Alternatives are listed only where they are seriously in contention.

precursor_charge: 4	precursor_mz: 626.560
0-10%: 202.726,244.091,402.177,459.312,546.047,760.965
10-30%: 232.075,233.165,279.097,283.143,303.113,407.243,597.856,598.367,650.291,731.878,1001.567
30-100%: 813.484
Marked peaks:
| m/z | ion |
|---|---|
| 813.48 | y8 |
| 407.24 | y8²⁺ |
| 1001.57 | y10 +ST |
| 731.88 | y14²⁺ |
| 232.08 | b2 +AC[Carbamidomethyl] |
| 303.11 | b3 +A |
| 402.18 | b4 +V |
| 650.29 | b6 +TF |
| 244.09 | int(NE) |
| 279.10 | int(DY) |
Ranking:
* AC[Carbamidomethyl]AVTFIDYFANESTPAAADIKK [85%]
Mods: carbamidomethylation on C2 | Elemental formula: C112H171N27O36S | Calculated mass: 2502.2101 Da | Intensity explained: 76% | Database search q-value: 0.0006 | Order not shown by the fragments: A1-C2, T5-F6, I7-Y9, F10-E13, S14-T15, P16-K23

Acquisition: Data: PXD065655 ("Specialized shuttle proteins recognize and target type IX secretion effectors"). The material is from Flavobacterium johnsoniae. Recorded for this sample: strain: CJ1827 (streptomycin-resistant derivative of ATCC 17061); material: cell lysate; medium: Casitone Yeast Extract (CYE); extract: anti-GFP co-immunoprecipitation after DSSO cross-linking. Cleaved with trypsin. Analysis was carried out on Q Exactive Plus. The software merged each recognised isotope cluster into one peak at charge 1.